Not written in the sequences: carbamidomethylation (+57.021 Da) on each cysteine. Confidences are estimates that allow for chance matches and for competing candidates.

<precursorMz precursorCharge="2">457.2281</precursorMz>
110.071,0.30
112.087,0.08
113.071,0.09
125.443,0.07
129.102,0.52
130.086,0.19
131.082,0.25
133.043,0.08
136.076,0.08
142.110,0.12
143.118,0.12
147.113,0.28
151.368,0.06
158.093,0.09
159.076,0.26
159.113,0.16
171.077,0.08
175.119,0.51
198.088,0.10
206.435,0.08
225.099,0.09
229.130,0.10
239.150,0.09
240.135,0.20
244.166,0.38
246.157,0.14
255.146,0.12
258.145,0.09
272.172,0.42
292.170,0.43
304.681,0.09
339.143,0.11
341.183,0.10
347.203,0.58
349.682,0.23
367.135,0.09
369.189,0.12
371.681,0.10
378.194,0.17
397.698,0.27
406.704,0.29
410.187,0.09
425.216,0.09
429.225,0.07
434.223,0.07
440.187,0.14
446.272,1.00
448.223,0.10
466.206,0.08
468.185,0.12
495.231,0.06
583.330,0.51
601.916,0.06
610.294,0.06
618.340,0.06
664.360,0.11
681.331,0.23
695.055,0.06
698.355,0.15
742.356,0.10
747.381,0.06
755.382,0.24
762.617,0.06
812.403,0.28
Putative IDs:
1) TGGN(deam)HVTAR | 99%
Molecular formula: C36H60N14O14 | Mass error: +0.3 ppm | Share of listed intensity explained: 59% | Bonds covered: 8 of 8 | Protein match: Filamin-C (FLNC, Q14315) | Position in protein: 1283-1291 | Protein's organism: Homo sapiens
What each peak is:
y4 446.27
y3 347.20
y1 175.12
y5 583.33
y5++ 292.17
immonium H 110.07
y8++ 406.70
y8 812.40
y8-H2O++ 397.70
b2 159.08
a2 131.08
y7 755.38
y6++ 349.68
y6-NH3 681.33
y7++ 378.19
y6 698.36
y2 246.16
a5 440.19
y7-H2O++ 369.19
b5 468.19
b3-H2O 198.09
y2-NH3 229.13
prec-H2O++ 448.22
int. GGN(deam)H 367.14
y1-NH3 158.09
immonium R-NH3 112.09

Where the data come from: Organism: Homo sapiens. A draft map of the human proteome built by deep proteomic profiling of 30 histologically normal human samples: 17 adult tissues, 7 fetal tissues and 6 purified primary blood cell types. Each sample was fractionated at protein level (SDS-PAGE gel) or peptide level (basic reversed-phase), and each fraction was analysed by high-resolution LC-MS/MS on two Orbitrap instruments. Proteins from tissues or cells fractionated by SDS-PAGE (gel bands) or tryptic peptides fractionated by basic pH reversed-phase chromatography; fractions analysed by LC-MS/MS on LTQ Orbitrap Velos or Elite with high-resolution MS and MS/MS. Experimental condition: clinical group: histologically normal; time: adult; material: gallbladder; extract: basic reversed-phase peptide fractionation; method: basic reversed-phase fractionation, LTQ Orbitrap Elite; fraction: 19. Fragmentation mode: HCD.